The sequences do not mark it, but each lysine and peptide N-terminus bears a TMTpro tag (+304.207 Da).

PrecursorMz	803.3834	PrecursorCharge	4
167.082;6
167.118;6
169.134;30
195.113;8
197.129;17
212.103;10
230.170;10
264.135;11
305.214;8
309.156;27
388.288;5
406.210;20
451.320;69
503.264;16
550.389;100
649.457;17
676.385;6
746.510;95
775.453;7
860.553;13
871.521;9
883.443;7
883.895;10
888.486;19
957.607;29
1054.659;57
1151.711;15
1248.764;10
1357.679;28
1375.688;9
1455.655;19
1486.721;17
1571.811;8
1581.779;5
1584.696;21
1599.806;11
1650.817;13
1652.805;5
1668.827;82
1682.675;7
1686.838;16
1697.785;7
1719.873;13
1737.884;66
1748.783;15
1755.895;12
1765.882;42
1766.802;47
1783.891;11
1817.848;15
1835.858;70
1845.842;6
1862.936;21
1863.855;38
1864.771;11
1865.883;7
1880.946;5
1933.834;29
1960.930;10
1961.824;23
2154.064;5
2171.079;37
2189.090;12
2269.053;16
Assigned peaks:
  451.320 y1 +K
  550.389 y2 +V
  649.457 y3 +V
  746.510 y4 +P
  860.553 y5 +N
  957.607 y6 +P
  1054.659 y7 +P
  1151.711 y8 +P
  1248.764 y9 +P
  1682.675 b11
  1755.895 y13-NH3
  888.486 b6-H3PO4
  1455.655 b10-H3PO4
  1584.696 b11-H3PO4
  1697.785 b12-H3PO4
  1864.771 b13-H3PO4
  1961.824 b14-H3PO4
  309.156 internal PPN
  406.210 internal PPPN
  503.264 internal PPPPN
  305.214 whole tag
Sequence: AGT[Phospho]RTDS[Phospho]REDEIS[Phospho]PPPPNPVVK, low; alternatively AGTRT[Phospho]DS[Phospho]REDEIS[Phospho]PPPPNPVVK, very low
The peaks do not settle the modification site.

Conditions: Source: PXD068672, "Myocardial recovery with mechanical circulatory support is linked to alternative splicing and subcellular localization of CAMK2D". The sample analysed here came from Homo sapiens. The sample: material: left ventricular myocardium. Digest: trypsin. The measurements were made on Q Exactive HF-X. Where isotope peaks gave a fragment's charge, it was converted to its singly charged m/z.